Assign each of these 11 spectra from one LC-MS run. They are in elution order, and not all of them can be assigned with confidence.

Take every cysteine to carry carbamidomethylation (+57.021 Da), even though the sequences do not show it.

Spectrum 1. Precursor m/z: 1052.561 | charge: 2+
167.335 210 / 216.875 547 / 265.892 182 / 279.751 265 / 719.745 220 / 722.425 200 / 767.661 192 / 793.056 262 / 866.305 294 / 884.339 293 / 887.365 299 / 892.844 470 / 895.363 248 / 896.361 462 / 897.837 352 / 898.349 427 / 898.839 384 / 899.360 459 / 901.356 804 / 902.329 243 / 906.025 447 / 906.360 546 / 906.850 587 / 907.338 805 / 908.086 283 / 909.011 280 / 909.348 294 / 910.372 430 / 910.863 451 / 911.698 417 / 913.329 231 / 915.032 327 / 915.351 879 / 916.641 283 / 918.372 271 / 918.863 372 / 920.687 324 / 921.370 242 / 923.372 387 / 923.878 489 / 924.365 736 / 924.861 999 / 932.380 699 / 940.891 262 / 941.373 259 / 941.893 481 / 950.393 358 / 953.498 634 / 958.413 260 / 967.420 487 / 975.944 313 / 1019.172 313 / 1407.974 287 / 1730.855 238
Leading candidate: not identified

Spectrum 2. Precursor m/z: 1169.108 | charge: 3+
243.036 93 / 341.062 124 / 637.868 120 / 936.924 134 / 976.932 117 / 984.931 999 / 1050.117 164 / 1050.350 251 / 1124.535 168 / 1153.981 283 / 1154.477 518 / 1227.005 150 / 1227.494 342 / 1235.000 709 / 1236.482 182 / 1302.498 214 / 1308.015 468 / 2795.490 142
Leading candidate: none found

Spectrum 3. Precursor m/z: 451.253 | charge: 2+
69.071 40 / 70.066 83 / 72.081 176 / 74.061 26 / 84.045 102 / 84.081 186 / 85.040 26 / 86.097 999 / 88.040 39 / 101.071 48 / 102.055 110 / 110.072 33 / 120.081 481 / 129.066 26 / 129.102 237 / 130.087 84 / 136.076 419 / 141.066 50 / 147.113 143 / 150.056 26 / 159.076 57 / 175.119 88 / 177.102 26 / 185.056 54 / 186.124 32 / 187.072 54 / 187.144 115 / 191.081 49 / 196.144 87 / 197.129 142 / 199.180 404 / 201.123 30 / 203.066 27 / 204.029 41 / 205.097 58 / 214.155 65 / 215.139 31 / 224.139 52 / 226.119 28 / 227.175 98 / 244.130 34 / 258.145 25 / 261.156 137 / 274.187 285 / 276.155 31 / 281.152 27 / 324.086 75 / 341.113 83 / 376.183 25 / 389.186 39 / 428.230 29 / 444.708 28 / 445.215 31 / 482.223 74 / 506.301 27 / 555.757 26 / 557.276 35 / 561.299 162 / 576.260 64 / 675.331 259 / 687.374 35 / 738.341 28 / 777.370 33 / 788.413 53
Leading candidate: LINDEGIK (prob. 0.70)
Matched peaks: immonium E-H2O = 84.045; immonium K-NH3 = 84.081; immonium L/I = 86.097; immonium D = 88.040; immonium E = 102.055; y1-H2O = 129.102; y1-NH3 = 130.087; y1 = 147.113; a2 = 199.180; b2 = 227.175; y6 = 675.331; y7 = 788.413

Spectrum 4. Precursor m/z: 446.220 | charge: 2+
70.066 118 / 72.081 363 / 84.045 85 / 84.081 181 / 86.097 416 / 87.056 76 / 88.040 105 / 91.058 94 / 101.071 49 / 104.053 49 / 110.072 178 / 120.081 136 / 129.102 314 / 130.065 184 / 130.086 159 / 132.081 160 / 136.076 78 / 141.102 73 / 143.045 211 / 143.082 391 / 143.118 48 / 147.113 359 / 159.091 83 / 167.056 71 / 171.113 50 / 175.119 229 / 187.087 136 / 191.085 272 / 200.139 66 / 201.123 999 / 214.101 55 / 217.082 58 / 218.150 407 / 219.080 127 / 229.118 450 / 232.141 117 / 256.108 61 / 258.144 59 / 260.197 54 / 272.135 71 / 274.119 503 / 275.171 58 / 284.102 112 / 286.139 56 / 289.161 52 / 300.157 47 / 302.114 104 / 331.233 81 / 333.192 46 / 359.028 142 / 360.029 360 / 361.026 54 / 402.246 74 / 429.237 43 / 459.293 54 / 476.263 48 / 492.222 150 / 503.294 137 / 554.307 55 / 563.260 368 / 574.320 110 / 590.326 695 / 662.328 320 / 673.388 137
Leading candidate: DWSTINR (prob. 0.90)
Mods: none
Intensity explained: 24%
Taxon: Segatella baroniae
Matched peaks: immonium L/I = 86.097; immonium N = 87.056; a1 = 88.040; immonium W = 159.091; y1 = 175.119; y2-NH3 = 272.135; a2 = 274.119; b2-H2O = 284.102; y2 = 289.161; b2 = 302.114; y3 = 402.246; y4 = 503.294; y5 = 590.326

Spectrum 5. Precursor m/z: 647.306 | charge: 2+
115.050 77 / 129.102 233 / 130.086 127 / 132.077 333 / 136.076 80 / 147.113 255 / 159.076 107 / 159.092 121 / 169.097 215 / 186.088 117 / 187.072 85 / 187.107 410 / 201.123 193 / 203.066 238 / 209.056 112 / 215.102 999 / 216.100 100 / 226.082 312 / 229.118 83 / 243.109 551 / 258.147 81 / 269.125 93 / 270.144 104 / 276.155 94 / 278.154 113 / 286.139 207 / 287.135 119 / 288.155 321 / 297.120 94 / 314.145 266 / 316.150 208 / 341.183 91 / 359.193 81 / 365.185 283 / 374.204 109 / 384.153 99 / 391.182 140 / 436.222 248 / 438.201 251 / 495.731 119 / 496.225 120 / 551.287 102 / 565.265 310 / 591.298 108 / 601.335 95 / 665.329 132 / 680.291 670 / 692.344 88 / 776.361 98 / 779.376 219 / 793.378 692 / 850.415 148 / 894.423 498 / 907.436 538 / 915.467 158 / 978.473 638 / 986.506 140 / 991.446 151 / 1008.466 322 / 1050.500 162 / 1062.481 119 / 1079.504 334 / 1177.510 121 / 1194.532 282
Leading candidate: VDANTLDEASMK (prob. 0.99)
Mods: none
Intensity explained: 54%
Taxon: Segatella baroniae
Matched peaks: y1-H2O = 129.102; y1-NH3 = 130.086; y1 = 147.113; internal AS = 159.076; internal AN = 186.088; internal DA = 187.072; a2 = 187.107; internal LD-CO = 201.123; b2 = 215.102; internal NT = 216.100; internal LD = 229.118; a3 = 258.147; internal ANT-H2O = 269.125; y2 = 278.154; b3 = 286.139; internal ANT = 287.135; y3 = 365.185; y4 = 436.222; y9-H2O++ = 495.731; y9-NH3++ = 496.225; y5 = 565.265; y6 = 680.291; y7 = 793.378; y8 = 894.423; y9-NH3 = 991.446; y9 = 1008.466; y10-NH3 = 1062.481; y10 = 1079.504; y11-NH3 = 1177.510; y11 = 1194.532
Likely interfering peptide: NQAWQNIGSM(ox)K, charge 2, m/z 646.81; its peaks: b2 = 243.109; b3 = 314.145; y4 = 438.201; y5 = 551.287; y6 = 665.329; y9 = 1050.500

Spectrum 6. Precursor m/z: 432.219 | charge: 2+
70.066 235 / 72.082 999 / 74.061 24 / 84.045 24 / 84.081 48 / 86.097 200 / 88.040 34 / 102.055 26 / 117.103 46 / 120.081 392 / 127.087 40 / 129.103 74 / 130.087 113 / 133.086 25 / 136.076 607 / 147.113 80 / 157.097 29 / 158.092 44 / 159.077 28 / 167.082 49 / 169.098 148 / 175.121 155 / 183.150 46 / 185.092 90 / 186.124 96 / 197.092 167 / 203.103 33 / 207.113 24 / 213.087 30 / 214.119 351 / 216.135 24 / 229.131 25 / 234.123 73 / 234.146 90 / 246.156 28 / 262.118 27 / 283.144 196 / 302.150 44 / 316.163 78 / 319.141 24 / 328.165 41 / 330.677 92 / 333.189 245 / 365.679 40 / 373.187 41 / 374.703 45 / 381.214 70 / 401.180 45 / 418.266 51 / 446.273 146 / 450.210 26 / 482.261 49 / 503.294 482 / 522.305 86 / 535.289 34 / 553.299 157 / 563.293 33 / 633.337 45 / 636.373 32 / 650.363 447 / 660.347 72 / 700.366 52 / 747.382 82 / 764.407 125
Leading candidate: YFATFSK (prob. 0.98)
Mods: none
Intensity explained: 27%
Taxon: Segatella baroniae
Matched peaks: immonium T = 74.061; immonium K-NH3 = 84.081; immonium F = 120.081; y1-H2O = 129.103; y1-NH3 = 130.087; immonium Y = 136.076; y1 = 147.113; y2-H2O = 216.135; y2 = 234.146; a2 = 283.144; y3 = 381.214; y4 = 482.261; y5-H2O = 535.289; y5 = 553.299; y6 = 700.366

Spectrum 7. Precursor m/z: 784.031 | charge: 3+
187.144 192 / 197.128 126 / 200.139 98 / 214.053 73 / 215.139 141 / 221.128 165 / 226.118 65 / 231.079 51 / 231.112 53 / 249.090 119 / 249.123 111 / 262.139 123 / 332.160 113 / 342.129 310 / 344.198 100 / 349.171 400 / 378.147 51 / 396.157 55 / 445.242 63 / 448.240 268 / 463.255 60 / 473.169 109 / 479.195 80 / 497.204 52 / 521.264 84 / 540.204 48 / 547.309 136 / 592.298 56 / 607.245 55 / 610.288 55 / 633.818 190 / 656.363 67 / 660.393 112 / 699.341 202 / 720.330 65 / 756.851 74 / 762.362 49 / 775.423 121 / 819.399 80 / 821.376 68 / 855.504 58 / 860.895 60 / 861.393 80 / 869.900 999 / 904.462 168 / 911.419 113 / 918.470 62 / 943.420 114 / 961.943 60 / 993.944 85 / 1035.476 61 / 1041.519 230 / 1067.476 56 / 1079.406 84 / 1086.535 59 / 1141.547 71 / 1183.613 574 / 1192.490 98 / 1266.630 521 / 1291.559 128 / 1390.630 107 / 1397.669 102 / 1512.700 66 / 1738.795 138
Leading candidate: unidentified
Seems to contain ions of: ITFTM(ox)PEDMPQHEDIVVSDK, charge 3, m/z 783.36; its peaks: b2 = 215.139; y2 = 262.139; y3 = 349.171; y4 = 448.240; b4 = 463.255; y5 = 547.309; b5 = 610.288; y6 = 660.393; y7 = 775.423; y8 = 904.462; y9 = 1041.519; y11 = 1266.630; y12 = 1397.669; y13 = 1512.700; y15 = 1738.795

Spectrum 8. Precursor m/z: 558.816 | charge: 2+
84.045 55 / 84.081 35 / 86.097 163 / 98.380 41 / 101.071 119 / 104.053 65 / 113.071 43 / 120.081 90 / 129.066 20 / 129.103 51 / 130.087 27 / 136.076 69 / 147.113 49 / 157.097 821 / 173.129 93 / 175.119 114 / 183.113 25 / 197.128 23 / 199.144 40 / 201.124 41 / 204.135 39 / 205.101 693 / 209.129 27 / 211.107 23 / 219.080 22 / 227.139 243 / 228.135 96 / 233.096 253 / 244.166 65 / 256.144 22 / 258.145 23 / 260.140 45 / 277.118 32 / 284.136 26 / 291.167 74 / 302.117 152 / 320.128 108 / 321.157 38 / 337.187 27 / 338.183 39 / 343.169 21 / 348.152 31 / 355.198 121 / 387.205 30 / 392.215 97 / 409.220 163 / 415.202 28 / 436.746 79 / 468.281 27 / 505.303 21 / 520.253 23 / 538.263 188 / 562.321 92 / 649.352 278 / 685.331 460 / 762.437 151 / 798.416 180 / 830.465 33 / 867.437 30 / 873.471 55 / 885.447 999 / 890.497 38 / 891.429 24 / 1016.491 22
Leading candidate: unknown
Seems to contain ions of: TMSLFEAYR, charge 2, m/z 559.27; its peaks: y1 = 175.119; b2 = 233.096; b3 = 320.128; y2 = 338.183; y3 = 409.220; y4 = 538.263; y5 = 685.331; y6 = 798.416; y7 = 885.447; y8 = 1016.491

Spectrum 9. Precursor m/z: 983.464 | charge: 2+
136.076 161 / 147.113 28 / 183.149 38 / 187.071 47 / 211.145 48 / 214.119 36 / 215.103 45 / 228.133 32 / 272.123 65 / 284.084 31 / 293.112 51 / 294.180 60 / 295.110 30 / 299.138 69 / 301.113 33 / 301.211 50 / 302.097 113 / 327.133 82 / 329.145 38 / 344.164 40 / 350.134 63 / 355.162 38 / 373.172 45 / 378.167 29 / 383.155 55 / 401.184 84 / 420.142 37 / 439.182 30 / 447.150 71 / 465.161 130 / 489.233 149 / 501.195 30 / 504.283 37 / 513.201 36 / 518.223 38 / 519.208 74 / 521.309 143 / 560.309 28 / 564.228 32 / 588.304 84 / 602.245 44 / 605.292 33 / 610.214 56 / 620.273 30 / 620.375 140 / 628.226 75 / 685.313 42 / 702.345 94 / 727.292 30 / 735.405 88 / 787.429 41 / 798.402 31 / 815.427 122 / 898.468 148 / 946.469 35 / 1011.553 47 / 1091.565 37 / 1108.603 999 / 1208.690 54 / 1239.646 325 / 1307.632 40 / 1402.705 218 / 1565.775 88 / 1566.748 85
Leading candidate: not identified

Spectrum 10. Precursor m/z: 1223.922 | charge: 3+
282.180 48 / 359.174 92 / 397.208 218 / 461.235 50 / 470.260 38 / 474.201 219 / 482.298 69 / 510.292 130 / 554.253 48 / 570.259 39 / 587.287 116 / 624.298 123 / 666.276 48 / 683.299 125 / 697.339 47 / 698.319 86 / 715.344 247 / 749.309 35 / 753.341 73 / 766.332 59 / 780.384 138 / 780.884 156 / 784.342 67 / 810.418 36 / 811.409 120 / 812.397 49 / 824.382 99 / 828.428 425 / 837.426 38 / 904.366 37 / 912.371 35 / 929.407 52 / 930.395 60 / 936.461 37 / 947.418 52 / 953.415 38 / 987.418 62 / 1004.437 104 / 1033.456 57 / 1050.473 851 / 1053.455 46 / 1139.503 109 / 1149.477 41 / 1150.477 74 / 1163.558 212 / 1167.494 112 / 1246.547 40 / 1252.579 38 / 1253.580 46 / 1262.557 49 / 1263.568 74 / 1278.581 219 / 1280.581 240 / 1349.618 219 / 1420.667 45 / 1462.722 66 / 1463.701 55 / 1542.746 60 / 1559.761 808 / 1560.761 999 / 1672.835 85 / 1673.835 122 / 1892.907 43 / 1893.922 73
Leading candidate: none found

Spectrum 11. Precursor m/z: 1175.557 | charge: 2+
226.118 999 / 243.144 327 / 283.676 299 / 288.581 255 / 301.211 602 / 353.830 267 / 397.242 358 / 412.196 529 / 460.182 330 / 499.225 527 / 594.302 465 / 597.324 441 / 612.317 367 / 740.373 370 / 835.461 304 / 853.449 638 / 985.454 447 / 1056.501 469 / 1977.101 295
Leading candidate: none found

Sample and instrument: Origin (species): Segatella baroniae B14. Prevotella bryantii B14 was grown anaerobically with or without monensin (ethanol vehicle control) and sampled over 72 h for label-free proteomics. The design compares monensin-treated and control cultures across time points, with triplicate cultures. The sample: strain: B14; material: cells; medium: M2-B. Digest: trypsin. For these measurements the instrument was Q Exactive HF and fragmentation was done by HCD.